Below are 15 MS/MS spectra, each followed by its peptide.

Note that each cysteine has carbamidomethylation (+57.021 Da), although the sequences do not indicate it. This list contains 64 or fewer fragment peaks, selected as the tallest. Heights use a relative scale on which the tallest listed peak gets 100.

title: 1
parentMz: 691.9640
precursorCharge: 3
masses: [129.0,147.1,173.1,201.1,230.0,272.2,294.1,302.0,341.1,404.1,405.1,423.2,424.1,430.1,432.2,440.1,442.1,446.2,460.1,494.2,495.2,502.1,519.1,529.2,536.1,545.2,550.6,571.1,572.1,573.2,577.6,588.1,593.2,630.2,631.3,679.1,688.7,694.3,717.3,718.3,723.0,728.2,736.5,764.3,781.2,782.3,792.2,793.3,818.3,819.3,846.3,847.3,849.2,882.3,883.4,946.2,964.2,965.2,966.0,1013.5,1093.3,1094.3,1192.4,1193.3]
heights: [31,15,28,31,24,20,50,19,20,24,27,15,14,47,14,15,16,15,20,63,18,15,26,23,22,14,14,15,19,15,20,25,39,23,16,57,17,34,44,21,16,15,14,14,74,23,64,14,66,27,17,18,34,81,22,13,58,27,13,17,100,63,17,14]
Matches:
1. KCDDCIGDEVTSTVAEM[Oxidation]K	0.99
Modified residues: oxidation on M17 | Bond coverage: 15 of 17 | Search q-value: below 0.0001 | Residues the ladder does not order: K1-D3
Peak assignments:
129.0 → y1-H2O
147.1 → y1
294.1 → y2
404.1 → b3
423.2 → y3
494.2 → y4
495.2 → y4 13C
502.1 → b4-NH3
519.1 → b4
593.2 → y5
679.1 → b5
694.3 → y6
781.2 → y7
782.3 → y7 13C
792.2 → b6
793.3 → b6 13C
849.2 → b7
882.3 → y8
883.4 → y8 13C
946.2 → b8-H2O
964.2 → b8
965.2 → b8 13C
1093.3 → b9
1094.3 → b9 13C
1192.4 → b10
1193.3 → b10 13C

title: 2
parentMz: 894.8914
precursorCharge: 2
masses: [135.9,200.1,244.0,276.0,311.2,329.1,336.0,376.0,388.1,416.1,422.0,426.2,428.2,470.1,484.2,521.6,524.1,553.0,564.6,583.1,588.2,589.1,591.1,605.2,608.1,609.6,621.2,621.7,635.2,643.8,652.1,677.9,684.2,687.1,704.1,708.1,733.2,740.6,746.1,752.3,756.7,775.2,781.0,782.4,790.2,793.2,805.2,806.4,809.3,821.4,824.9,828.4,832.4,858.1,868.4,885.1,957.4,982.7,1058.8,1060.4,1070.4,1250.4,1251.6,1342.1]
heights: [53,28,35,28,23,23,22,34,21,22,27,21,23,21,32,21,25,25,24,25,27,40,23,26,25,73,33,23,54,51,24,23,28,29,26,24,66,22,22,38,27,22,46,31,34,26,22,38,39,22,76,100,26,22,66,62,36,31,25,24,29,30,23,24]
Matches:
1. ATGGEINSWSTM[Oxidation]FDEK	0.90
Modified residues: oxidation on M12 | Bond coverage: 3 of 15 | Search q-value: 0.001 | Residues the ladder does not order: A1-T2, G3-E5, I6-D14, E15-K16
Peak assignments:
276.0 → y2
388.1 → a5
416.1 → b5
809.3 → y14++

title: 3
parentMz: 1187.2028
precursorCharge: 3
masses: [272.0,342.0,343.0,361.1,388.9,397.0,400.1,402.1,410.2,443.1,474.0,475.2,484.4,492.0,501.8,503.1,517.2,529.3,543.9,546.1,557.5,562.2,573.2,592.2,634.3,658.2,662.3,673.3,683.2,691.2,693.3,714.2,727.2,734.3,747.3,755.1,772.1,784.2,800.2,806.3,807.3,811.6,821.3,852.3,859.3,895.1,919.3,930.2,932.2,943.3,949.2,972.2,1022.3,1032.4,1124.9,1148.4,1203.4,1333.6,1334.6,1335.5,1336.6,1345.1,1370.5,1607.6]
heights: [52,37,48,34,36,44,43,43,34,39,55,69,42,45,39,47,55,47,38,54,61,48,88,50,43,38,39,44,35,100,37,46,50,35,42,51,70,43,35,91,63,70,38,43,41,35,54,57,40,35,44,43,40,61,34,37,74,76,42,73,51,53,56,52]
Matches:
1. VSDSAMPAGNYATDSAAVSCTGIGEDIIDECLAAK	0.90
Modified residues: only the fixed ones | Bond coverage: 9 of 34 | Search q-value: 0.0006 | Residues the ladder does not order: V1-N10, Y11-T13, D14-I23, G24-D26, L32-K35
Peak assignments:
402.1 → y4
562.2 → y5
691.2 → y6
806.3 → y7
919.3 → y8
930.2 → b10
1032.4 → y9
1148.4 → y22++
1333.6 → y12
1334.6 → y12 13C

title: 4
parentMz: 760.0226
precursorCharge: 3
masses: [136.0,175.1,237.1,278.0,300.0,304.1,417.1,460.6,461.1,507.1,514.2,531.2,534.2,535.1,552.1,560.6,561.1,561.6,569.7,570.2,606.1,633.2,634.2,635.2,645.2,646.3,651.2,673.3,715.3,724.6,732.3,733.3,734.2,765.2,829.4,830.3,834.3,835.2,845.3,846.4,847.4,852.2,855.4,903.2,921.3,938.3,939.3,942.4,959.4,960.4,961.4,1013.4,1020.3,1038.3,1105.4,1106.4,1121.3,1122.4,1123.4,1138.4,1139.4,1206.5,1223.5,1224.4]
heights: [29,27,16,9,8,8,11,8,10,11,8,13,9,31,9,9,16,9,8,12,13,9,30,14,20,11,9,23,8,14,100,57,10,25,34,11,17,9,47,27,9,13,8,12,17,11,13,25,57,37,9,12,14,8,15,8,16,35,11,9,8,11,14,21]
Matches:
1. QGNDHVMSSVTYNLSNNLER	0.99
Modified residues: none | Bond coverage: 13 of 19 | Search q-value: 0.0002 | Residues the ladder does not order: Q1-N3, D4-H5, M7-V10
Peak assignments:
136.0 → imm(Y)
175.1 → y1
300.0 → b3
304.1 → y2
417.1 → y3
514.2 → y4-NH3
531.2 → y4
534.2 → b5-H2O
535.1 → b5-NH3
552.1 → b5
569.7 → b11-H2O++
633.2 → b6-H2O
634.2 → b6-NH3
635.2 → b6-NH3 13C
645.2 → y5
646.3 → y5 13C
651.2 → b6
715.3 → y6-NH3
732.3 → y6
733.3 → y6 13C
845.3 → y7
846.4 → y7 13C
852.2 → b8-NH3
938.3 → b9-H2O
939.3 → b9-NH3
959.4 → y8
960.4 → y8 13C
1105.4 → y9-NH3
1106.4 → y9-NH3 13C
1122.4 → y9
1123.4 → y9 13C
1138.4 → b11-H2O
1139.4 → b11-H2O 13C
1206.5 → y10-NH3
1223.5 → y10

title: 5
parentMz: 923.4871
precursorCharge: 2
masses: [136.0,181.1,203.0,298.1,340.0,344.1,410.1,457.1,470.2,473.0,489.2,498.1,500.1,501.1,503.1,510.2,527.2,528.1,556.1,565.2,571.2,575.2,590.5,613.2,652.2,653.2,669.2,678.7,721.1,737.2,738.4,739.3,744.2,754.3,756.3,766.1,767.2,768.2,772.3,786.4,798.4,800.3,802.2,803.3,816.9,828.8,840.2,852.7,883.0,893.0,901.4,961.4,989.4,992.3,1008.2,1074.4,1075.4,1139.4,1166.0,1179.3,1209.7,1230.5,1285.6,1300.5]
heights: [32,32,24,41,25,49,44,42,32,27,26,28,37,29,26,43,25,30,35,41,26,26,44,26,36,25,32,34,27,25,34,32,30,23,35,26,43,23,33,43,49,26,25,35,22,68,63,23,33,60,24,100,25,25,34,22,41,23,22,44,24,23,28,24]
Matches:
1. TTNASALILPMDETLQK	0.90
Modified residues: none | Bond coverage: 5 of 16 | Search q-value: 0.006 | Residues the ladder does not order: N3-A6, P10-E13, T14-K17
Peak assignments:
203.0 → b2
457.1 → b5-H2O
489.2 → y4
721.1 → y13-H2O++
754.3 → b8-H2O
772.3 → b8
961.4 → y8
1074.4 → y9
1300.5 → y11

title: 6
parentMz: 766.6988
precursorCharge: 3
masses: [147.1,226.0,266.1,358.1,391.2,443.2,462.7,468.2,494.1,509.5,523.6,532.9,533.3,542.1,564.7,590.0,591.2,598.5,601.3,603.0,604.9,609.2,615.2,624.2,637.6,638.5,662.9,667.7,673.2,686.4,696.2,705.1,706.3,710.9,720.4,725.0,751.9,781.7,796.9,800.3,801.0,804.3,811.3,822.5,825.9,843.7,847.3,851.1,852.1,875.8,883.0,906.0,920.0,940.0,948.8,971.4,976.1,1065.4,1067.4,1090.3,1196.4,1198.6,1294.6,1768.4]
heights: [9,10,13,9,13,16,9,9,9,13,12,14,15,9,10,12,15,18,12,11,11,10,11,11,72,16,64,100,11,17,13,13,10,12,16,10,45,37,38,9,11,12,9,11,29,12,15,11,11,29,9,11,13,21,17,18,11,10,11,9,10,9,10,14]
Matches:
1. NQCGAGGTIKDNEIEIQGEHK	0.90
Modified residues: only the fixed ones | Bond coverage: 10 of 20 | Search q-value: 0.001 | Residues the ladder does not order: N1-Q2, A5-I9, I14-I16, Q17-H20
Peak assignments:
147.1 → y1
266.1 → y2-H2O or b5++
443.2 → b4-NH3
494.1 → b10++
590.0 → y10-H2O++ or y16+++
598.5 → y5
609.2 → b12++
673.2 → b13++
686.4 → y19+++
720.4 → y12++
822.5 → y7-H2O
851.1 → b16++
906.0 → b17-H2O++
920.0 → y17++
948.8 → y18++
1196.4 → y10
1198.6 → b12-H2O
1294.6 → y11-NH3

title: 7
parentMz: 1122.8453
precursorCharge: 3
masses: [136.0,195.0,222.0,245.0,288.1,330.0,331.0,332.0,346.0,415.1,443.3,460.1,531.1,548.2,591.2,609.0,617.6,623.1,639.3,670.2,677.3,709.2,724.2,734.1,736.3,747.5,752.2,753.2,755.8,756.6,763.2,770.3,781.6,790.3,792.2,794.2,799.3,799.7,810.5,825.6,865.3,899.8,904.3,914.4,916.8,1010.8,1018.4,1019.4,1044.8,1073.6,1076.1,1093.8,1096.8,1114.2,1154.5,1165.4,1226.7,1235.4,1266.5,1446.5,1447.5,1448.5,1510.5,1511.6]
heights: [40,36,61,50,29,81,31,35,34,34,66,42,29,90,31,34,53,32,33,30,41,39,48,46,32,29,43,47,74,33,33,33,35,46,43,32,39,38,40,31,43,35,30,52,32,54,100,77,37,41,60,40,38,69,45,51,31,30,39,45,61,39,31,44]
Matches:
1. QM[Oxidation]ALYEINDTGYQALEPM[Oxidation]TFGGNLEQDASK	0.90
Modified residues: oxidation on M2 and oxidation on M18 | Bond coverage: 10 of 29 | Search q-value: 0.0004 | Residues the ladder does not order: Q1-L4, Y5-E6, N8-M18, Q26-K30
Peak assignments:
136.0 → imm(Y)
288.1 → y3-NH3
460.1 → b4
531.1 → y5-NH3
548.2 → y5
677.3 → y6
752.2 → b6
790.3 → y7
865.3 → b7
904.3 → y8
1018.4 → y10
1019.4 → y10 13C
1165.4 → y11
1235.4 → b11-NH3
1266.5 → y12
1510.5 → y14 or y27++

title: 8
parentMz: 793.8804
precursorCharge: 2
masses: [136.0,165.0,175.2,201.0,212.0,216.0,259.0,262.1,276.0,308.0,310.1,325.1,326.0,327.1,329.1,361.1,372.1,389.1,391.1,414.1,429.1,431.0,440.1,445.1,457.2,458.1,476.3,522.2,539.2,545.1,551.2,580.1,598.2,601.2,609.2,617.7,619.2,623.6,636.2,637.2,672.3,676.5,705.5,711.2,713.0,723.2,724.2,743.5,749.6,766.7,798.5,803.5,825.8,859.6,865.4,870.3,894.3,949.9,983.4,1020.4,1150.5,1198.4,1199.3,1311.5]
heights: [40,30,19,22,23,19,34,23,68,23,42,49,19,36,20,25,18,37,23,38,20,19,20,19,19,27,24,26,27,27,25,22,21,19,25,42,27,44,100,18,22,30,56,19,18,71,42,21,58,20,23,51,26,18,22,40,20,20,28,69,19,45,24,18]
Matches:
1. M[Oxidation]QISQLFSPNDYK	0.99
Modified residues: oxidation on M1 | Bond coverage: 9 of 12 | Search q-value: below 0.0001 | Residues the ladder does not order: M1-Q2, N10-D11, Y12-K13
Peak assignments:
136.0 → imm(Y)
259.0 → b2-NH3
276.0 → b2
310.1 → y2
361.1 → a3
372.1 → b3-NH3
389.1 → b3
458.1 → b4-H2O
476.3 → b4
522.2 → y4-NH3
539.2 → y4
619.2 → y5-NH3
636.2 → y5
637.2 → y5 13C
723.2 → y6
724.2 → y6 13C
870.3 → y7
983.4 → y8
1198.4 → y10
1199.3 → y10 13C
1311.5 → y11

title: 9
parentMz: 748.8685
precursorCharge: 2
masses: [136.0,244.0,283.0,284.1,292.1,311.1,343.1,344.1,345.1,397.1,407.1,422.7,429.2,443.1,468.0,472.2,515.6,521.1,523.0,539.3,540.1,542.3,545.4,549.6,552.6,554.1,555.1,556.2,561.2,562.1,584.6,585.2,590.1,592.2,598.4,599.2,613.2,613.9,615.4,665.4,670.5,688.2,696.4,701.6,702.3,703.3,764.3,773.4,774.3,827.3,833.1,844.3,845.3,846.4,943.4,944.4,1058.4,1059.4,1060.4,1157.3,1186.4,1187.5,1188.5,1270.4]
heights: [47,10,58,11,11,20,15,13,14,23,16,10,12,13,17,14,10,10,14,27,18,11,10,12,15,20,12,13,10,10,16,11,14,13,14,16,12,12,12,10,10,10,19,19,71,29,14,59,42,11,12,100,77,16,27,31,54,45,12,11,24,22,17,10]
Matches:
1. FYQDVAAYGHLGR	0.99
Modified residues: none | Bond coverage: 8 of 12 | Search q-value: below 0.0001 | Residues the ladder does not order: F1-Y2, G9-H10, L11-R13
Peak assignments:
136.0 → imm(Y)
283.0 → a2
311.1 → b2
345.1 → y3
422.7 → y8++
472.2 → y9++
539.3 → y5
554.1 → b4
702.3 → y6
703.3 → y6 13C
773.4 → y7
827.3 → y8-NH3
844.3 → y8
943.4 → y9
1058.4 → y10
1059.4 → y10 13C
1186.4 → y11
1187.5 → y11 13C

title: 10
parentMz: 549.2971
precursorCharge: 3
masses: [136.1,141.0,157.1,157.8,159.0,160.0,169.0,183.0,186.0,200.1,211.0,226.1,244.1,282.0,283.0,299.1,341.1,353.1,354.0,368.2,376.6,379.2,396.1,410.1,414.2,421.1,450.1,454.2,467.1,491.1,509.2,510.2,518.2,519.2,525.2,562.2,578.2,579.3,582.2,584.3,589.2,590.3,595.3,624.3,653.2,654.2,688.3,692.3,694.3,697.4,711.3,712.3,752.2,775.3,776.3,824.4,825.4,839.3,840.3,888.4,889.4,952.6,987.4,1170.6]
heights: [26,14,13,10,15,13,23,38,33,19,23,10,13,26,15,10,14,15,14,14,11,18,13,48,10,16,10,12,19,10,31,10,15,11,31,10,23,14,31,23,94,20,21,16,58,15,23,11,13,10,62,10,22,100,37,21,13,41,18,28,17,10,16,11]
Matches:
1. ANPLAQVLSVAM[Oxidation]M[Oxidation]LR	0.99
Modified residues: oxidation on M12 and oxidation on M13 | Bond coverage: 9 of 14 | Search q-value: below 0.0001 | Residues the ladder does not order: A1-N2, P3-L4, M12-R15
Peak assignments:
186.0 → b2
368.2 → a4
376.6 → y6++
379.2 → b4-NH3
396.1 → b4
450.1 → b5-NH3
467.1 → b5
578.2 → b6-NH3
582.2 → y4
595.3 → b6
653.2 → y5
654.2 → y5 13C
694.3 → b7
752.2 → y6
839.3 → y7
840.3 → y7 13C
952.6 → y8

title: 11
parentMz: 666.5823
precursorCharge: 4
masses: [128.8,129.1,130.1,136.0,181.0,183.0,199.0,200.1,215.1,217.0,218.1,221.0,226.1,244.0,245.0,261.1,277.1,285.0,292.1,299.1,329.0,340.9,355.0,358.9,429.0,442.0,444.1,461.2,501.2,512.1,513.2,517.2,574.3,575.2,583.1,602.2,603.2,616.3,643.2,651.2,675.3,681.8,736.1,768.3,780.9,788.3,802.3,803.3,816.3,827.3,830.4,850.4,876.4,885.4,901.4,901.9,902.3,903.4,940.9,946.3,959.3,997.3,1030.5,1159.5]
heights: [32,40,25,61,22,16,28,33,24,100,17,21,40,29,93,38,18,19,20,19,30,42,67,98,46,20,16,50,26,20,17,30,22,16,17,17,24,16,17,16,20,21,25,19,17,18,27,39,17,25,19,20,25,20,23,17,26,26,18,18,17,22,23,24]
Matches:
1. DEVDYYKFELSEDKNLTISLNK	0.99
Modified residues: none | Bond coverage: 10 of 21 | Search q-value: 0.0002 | Residues the ladder does not order: D1-E2, V3-K7, E9-D13, S19-L20, N21-K22
Peak assignments:
129.1 → y1-H2O
136.0 → imm(Y)
217.0 → a2
244.0 → y2-NH3
245.0 → b2
261.1 → y2
461.2 → y4
574.3 → y5
675.3 → y6
681.8 → y12++ or y17+++
788.3 → y7
802.3 → y14++
876.4 → y15++
885.4 → y8-NH3 or a7
902.3 → y8
1030.5 → y9

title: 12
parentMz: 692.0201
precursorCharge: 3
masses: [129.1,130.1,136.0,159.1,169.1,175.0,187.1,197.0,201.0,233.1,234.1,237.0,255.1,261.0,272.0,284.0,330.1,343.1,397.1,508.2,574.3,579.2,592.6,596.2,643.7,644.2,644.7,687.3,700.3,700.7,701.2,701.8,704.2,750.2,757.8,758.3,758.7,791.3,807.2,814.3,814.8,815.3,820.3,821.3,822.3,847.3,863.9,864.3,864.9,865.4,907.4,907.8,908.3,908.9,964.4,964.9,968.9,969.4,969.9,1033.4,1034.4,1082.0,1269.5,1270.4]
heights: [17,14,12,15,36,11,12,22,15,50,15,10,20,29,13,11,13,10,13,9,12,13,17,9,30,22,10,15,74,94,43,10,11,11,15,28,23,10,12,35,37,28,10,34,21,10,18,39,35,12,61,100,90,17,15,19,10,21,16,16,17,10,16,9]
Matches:
1. M[Oxidation]LSVLDLPRPDMSPYAPR	0.99
Modified residues: oxidation on M1 | Bond coverage: 12 of 17 | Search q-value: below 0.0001 | Residues the ladder does not order: P8-R9, P10-D11, M12-Y15
Peak assignments:
136.0 → imm(Y)
175.0 → y1
233.1 → a2
255.1 → y2-NH3
261.0 → b2
272.0 → y2
330.1 → b3-H2O
343.1 → y3
644.2 → y11++
700.7 → y12++
758.3 → y13++
814.8 → y14++
821.3 → y7
822.3 → y7 13C
864.3 → y15++
907.8 → y16++
964.4 → y17++
1033.4 → y9

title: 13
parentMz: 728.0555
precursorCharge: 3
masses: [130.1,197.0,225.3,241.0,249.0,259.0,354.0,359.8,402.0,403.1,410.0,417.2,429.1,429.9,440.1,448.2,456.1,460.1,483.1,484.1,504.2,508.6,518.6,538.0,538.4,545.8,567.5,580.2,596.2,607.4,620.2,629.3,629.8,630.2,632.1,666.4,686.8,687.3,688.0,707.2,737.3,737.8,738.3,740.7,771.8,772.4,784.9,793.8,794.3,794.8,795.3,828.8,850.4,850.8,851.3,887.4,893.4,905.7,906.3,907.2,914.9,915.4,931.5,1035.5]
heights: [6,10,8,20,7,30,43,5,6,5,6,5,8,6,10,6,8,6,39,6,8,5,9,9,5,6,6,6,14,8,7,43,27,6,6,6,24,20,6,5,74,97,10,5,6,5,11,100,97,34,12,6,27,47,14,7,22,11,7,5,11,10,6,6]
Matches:
1. [Gln->pyro-Glu]-QLEELLTDFTVVSQRPAPR	0.99
Modified residues: cyclisation to pyroglutamate on the N-terminus | Bond coverage: 7 of 18 | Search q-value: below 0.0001 | Residues the ladder does not order: Q1-E3, F9-V11, V12-R15, P16-R19
Peak assignments:
197.0 → a2
354.0 → b3
440.1 → y4
456.1 → y8++
483.1 → b4
484.1 → b4 13C
596.2 → b5 or y5
620.2 → y11-H2O++
629.3 → y11++
687.3 → y12++
737.8 → y13++
784.9 → b14-H2O++ or y14-H2O++
793.8 → y14++ or b14++
850.8 → y15++
893.4 → y8-NH3
914.9 → y16++

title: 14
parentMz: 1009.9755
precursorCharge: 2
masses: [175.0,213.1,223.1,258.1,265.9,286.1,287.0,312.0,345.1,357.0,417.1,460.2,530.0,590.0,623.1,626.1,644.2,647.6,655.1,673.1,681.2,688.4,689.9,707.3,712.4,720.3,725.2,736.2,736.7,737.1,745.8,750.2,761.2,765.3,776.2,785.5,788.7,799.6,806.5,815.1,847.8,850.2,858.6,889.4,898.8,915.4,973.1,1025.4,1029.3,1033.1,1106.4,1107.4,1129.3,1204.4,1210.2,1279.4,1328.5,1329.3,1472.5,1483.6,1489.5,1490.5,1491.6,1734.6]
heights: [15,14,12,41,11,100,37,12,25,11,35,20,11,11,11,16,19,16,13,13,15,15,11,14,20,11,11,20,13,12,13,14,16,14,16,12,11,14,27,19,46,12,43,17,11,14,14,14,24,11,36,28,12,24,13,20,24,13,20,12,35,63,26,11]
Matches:
1. VWMLPNTAGCQTAEDAVR	0.99
Modified residues: only the fixed ones | Bond coverage: 9 of 17 | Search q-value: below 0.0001 | Residues the ladder does not order: V1-W2, P5-A8, G9-C10, T12-E14, A16-V17
Peak assignments:
175.0 → y1
258.1 → a2
286.1 → b2
345.1 → y3
417.1 → b3
460.2 → y4
745.8 → y14++
761.2 → y7
858.6 → y16-H2O++
889.4 → y8
1106.4 → y10
1107.4 → y10 13C
1489.5 → y14

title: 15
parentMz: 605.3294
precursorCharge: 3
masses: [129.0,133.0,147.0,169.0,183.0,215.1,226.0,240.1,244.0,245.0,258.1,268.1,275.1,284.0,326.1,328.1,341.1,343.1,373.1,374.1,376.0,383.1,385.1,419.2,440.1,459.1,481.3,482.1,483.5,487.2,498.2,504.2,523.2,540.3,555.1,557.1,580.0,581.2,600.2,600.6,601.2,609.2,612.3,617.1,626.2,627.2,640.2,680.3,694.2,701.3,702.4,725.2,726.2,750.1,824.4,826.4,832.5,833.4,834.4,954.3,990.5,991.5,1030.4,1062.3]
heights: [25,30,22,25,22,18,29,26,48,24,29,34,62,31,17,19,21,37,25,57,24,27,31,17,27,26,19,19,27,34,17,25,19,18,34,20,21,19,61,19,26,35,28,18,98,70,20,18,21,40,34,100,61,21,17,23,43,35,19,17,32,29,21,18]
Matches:
1. DQVDPAVVSAMTLLVQK	0.99
Modified residues: none | Bond coverage: 13 of 16 | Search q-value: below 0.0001 | Residues the ladder does not order: D1-Q2, D4-P5, S9-A10
Peak assignments:
129.0 → y1-H2O
147.0 → y1
226.0 → b2-H2O
244.0 → b2
258.1 → y2-NH3
275.1 → y2
326.1 → b3-NH3
343.1 → b3
374.1 → y3
440.1 → b4-H2O
487.2 → y4
555.1 → b5
557.1 → b11++
600.2 → y5
609.2 → b6-NH3
626.2 → b6
701.3 → y6
725.2 → b7
726.2 → b7 13C
824.4 → b8
832.5 → y7
990.5 → y9

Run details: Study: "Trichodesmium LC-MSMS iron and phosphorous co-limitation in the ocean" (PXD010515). Taxonomy: Trichodesmium erythraeum IMS101. Recorded for this sample: strain: IMS101. Protein cleavage by trypsin. The experiment used Orbitrap Fusion as its mass spectrometer. Low-resolution MS/MS; allow 0.5 m/z on fragment masses.